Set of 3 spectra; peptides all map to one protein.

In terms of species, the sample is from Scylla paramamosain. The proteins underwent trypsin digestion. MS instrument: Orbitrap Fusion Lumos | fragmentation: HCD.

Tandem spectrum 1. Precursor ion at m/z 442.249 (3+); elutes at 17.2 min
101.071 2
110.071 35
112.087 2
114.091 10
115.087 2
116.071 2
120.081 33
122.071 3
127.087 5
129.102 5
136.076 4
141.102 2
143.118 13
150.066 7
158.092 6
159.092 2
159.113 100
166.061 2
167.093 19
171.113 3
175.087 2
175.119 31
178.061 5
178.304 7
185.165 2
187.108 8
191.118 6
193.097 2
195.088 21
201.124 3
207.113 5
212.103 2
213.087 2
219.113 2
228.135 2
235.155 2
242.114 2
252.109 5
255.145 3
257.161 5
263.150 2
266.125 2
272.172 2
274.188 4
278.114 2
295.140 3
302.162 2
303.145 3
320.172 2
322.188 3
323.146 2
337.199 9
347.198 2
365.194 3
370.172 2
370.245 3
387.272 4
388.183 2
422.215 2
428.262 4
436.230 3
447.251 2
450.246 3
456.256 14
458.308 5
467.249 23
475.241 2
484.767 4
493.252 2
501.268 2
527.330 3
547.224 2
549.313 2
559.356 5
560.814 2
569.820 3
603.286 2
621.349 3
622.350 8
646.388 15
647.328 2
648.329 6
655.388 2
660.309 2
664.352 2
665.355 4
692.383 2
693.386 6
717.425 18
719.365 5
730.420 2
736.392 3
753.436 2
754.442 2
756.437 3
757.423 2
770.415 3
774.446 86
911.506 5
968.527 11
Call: SVGIGHGASTALVR (very high)
Fragment matches:
110.071,immonium H
112.087,immonium R-NH3
143.118,internal-GI-CO
158.092,y1-NH3
159.113,a2
167.093,internal-GH-CO
171.113,internal-GI
175.119,y1
187.108,b2
195.088,internal-GH
228.135,internal-GIG
252.109,internal-GHG
257.161,y2-NH3
266.125,internal-HGA
274.188,y2
323.146,internal-GHGA
365.194,internal-GIGH
370.245,y3-NH3
387.272,y3
447.251,y9-H2O++
456.256,y9++
458.308,y4
484.767,y10++
559.356,y5
560.814,y12-H2O++
569.820,y12++
646.388,y6
717.425,y7
756.437,y8-H2O
757.423,y8-NH3
774.446,y8
911.506,y9
968.527,y10

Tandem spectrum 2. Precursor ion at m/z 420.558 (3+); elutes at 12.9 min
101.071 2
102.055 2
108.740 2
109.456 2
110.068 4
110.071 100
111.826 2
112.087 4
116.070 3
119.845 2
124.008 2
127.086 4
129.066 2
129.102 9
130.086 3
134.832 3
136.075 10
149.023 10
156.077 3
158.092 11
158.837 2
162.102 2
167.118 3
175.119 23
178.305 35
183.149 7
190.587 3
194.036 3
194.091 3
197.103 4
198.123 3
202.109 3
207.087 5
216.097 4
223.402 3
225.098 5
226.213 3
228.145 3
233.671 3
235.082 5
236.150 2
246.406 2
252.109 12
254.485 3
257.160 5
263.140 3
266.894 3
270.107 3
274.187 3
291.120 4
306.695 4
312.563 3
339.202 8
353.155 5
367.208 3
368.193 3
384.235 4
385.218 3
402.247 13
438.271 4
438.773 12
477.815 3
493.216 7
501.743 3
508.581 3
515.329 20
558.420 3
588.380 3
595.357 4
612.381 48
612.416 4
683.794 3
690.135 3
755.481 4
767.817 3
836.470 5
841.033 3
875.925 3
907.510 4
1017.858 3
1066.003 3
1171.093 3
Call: HNTASHPLQVR (very high)
Fragment matches:
101.071,immonium Q
110.071,immonium H
112.087,immonium R-NH3
158.092,y1-NH3
175.119,y1
197.103,internal-SH-CO
207.087,internal-SH-H2O
216.097,internal-NT
225.098,internal-SH
235.082,b2-NH3
252.109,b2
257.160,y2-NH3
274.187,y2
306.695,y5++
339.202,internal-PLQ
353.155,b3
384.235,y3-H2O
385.218,y3-NH3
402.247,y3
438.271,internal-PLQV
493.216,b5-H2O
515.329,y4
595.357,y5-NH3
612.381,y5
836.470,y7
907.510,y8

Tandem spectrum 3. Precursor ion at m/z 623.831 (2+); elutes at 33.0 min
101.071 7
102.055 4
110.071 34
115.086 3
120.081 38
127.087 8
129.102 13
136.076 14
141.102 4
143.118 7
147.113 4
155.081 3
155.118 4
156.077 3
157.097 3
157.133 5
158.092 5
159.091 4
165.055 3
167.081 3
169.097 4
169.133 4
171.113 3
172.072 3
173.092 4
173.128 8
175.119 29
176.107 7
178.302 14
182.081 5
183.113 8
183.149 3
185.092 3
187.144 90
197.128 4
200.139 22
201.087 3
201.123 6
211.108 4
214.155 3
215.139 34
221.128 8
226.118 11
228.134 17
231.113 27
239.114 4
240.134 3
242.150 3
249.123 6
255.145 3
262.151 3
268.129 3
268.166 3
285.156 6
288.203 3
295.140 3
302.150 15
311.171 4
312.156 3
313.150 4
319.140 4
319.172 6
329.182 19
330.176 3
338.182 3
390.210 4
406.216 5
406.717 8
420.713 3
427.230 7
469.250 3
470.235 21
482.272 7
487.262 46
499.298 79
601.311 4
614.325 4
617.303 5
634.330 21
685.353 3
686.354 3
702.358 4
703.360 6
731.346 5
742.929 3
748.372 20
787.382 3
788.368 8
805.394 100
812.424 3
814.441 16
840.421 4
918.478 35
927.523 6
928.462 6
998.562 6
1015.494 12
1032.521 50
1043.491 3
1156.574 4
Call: TLNLGNFPAGSR (very high)
Fragment matches:
120.081,immonium F
141.102,internal-PA-CO
143.118,internal-LG-CO
158.092,y1-NH3
169.097,internal-PA
171.113,internal-LG
172.072,internal-GN
175.119,y1
187.144,a2
197.128,b2-H2O
200.139,internal-LN-CO
215.139,b2
226.118,internal-PAG
228.134,internal-LN
262.151,y2
285.156,internal-NLG
311.171,b3-H2O
312.156,b3-NH3
313.150,internal-PAGS
319.140,internal-GNF
319.172,y3
329.182,b3
390.210,y4
469.250,y5-H2O
470.235,y5-NH3
487.262,y5
617.303,y6-NH3
634.330,y6
731.346,y7-NH3
748.372,y7
787.382,y8-H2O
788.368,y8-NH3
805.394,y8
840.421,b8-NH3
918.478,y9
1015.494,y10-NH3
1032.521,y10

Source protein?
Uncharacterized protein (O3P69_018790, A0AAW0SRS4).

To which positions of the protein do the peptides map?
HNTASHPLQVR (61-71), TLNLGNFPAGSR (132-143), SVGIGHGASTALVR (430-443).

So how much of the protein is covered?
The peptides cover 37 of the 546 residues, i.e. 7%.